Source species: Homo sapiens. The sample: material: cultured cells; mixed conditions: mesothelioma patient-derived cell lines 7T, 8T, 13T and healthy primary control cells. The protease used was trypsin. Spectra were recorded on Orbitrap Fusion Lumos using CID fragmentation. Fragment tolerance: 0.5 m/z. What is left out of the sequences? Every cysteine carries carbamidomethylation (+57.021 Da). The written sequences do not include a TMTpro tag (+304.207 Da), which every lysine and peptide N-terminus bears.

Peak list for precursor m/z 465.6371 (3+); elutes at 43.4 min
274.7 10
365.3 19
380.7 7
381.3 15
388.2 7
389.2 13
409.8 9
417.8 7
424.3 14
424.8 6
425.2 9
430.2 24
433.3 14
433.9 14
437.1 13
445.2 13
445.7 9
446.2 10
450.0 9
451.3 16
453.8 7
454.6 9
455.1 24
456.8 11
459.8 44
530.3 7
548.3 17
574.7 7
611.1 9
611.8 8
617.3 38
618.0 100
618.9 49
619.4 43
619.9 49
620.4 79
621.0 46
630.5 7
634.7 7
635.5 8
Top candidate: RSVLSPK, strong
Chemical formula: C50[13C]14H113N13[15N]4O16; Theoretical neutral mass: 1393.8902 Da; Precursor error: -0.5 ppm; Matched intensity: 22%; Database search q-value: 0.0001; From protein: Protein FAM98A (FAM98A, Q8NCA5); Taxon: Homo sapiens
Peak labels:
p-H2O^3+: 459.8
a3: 619.4
y2 or b2: 548.3
y1: 451.3
y5^2+ or b5^2+: 424.3
a1 or y1-H2O: 433.3
b2^2+ or y2^2+: 274.7
y3: 635.5
b3-NH3: 630.5
b4^2+: 380.7